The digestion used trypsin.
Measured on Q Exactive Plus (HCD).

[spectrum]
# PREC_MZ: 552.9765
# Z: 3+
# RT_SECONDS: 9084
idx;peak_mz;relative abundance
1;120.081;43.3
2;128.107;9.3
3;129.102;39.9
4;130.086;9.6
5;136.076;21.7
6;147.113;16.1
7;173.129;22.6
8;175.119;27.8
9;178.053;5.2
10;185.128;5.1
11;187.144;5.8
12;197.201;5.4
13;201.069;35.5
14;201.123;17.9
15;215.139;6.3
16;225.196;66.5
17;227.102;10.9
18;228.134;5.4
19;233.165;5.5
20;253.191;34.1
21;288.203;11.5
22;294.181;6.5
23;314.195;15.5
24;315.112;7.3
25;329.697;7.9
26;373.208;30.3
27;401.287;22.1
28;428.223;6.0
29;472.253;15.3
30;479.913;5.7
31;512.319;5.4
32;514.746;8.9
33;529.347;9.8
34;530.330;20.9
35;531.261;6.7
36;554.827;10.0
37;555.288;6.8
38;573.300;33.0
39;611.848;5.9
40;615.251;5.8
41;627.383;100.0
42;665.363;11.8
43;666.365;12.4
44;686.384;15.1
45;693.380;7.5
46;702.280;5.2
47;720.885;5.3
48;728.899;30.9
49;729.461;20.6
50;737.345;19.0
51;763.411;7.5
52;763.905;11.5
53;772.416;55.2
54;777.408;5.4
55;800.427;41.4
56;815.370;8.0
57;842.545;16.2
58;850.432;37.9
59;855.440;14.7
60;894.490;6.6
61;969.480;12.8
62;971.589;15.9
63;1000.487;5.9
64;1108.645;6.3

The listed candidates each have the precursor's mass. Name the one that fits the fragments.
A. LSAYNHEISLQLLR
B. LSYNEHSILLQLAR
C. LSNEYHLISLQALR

A, i.e. LSAYNHEISLQLLR. Matching b and y ions: 15 for A, 4 for B and 5 for C.

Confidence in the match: 0.90
Marked peaks: 136.076 = Y immonium | 173.129 = a2 | 175.119 = y1 | 201.123 = b2 | 288.203 = y2 | 401.287 = y3 | 512.319 = y4-NH3 | 529.347 = y4 | 531.261 = b5-H2O | 554.827 = y9²⁺ | 611.848 = y10²⁺ | 693.380 = y11²⁺ | 728.899 = y12²⁺ | 729.461 = y6 | 763.411 = y13-H2O²⁺ | 763.905 = y13-NH3²⁺ | 772.416 = y13²⁺ | 815.370 = b7 | 842.545 = y7 | 971.589 = y8 | 1108.645 = y9